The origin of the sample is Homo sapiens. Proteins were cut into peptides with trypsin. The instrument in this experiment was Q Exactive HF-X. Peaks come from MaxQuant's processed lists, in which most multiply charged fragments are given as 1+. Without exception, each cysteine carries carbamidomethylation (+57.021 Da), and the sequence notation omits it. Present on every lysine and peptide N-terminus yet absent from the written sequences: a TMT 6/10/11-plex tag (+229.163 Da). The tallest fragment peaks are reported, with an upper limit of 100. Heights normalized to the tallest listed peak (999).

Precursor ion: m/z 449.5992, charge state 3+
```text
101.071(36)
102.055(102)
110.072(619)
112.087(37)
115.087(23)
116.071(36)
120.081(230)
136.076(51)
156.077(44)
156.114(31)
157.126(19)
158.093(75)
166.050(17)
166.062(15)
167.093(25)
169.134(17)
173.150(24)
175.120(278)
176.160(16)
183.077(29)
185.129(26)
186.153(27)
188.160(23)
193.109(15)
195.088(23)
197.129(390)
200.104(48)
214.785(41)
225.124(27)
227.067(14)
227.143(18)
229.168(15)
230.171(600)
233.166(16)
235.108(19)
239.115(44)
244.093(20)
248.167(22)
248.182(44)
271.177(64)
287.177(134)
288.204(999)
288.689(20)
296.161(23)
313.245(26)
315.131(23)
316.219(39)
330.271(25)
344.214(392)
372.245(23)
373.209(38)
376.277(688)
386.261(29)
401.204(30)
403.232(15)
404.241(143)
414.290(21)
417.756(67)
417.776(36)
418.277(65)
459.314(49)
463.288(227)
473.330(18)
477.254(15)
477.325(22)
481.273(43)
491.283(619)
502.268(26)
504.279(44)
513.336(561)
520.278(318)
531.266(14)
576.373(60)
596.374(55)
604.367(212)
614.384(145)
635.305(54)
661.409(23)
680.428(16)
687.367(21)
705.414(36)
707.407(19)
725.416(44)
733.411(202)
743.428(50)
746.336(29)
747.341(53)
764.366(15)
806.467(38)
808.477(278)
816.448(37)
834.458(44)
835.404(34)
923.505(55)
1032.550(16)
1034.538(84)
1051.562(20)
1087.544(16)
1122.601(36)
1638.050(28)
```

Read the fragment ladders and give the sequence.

The uncharged mass of the precursor at m/z 449.5992 (3+) is 1345.776 Da.

Reading from the C-terminal end, the y series starts at water plus a proton (19.018):
y1 376.277: +357.259 = K(+229.16)
y2 513.336: +137.059 = H
y3 614.384: +101.048 = T
y4 743.428: +129.044 = E
Taking the last y ion from MH+ leaves 603.36 = a gap (residues unknown)

b ladder (N-terminus first), start = proton (1.007):
b1 344.214: +343.207 = N with the terminal +229.16
b2 491.283: +147.069 = F
b3 604.367: +113.084 = L/I
b4 733.411: +129.044 = E
b5 834.458: +101.047 = T
Beyond the last b ion, up to the whole peptide (MH+, less water): 494.31 = a gap consistent with H + K(+229.16)

Matched peptide: NFIETHK. Calculated mass: 1345.776 Da. The steps do not tell L from I, so the letters chosen there are not shown by the ladders.

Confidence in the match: 0.99
Identified fragments: 376.277 y1+; 491.283 b2+; 110.072 H immonium; 230.171 tag ion; 513.336 y2+; 344.214 b1+; 120.081 F immonium; 463.288 a2+; 604.367 b3+; 733.411 b4+; 614.384 y3+; 102.055 E immonium; 576.373 a3+; 596.374 y3-H2O+; 743.428 y4+; 725.416 y4-H2O+; 239.115 internal TH; 834.458 b5+; 316.219 a1+; 806.467 a5+; 816.448 b5-H2O+; 705.414 a4+; 477.254 b6-H2O++